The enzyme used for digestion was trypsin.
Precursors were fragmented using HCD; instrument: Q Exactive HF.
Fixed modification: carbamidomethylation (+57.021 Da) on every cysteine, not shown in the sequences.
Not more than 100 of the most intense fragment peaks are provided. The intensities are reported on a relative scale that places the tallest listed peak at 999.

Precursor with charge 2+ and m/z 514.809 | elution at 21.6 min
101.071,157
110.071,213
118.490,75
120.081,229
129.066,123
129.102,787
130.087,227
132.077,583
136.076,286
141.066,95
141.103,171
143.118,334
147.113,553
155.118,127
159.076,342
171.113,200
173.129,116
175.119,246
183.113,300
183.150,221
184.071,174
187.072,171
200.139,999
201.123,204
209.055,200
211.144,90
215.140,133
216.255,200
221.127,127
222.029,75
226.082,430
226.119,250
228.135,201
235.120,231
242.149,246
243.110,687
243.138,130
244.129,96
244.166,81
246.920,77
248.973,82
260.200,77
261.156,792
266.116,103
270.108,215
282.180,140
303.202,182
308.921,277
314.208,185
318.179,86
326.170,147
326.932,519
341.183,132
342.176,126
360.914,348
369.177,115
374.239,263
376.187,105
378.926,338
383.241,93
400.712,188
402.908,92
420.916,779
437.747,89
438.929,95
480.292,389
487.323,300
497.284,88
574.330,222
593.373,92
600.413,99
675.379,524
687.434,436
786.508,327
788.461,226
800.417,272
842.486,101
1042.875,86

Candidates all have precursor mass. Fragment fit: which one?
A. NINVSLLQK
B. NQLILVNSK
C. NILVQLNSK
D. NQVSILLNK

D
Matched b and y ions: 4 for A, 3 for B, 2 for C and 10 for D.

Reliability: 99%
Identified fragments: {"101.071": "Q immonium", "129.102": "y1-H2O", "130.087": "y1-NH3", "147.113": "y1", "226.082": "b2-NH3", "243.110": "b2", "244.129": "y2-NH3", "244.166": "y4²⁺", "261.156": "y2", "314.208": "internal SIL", "342.176": "b3", "374.239": "y3", "487.323": "y4", "600.413": "y5", "687.434": "y6", "786.508": "y7"}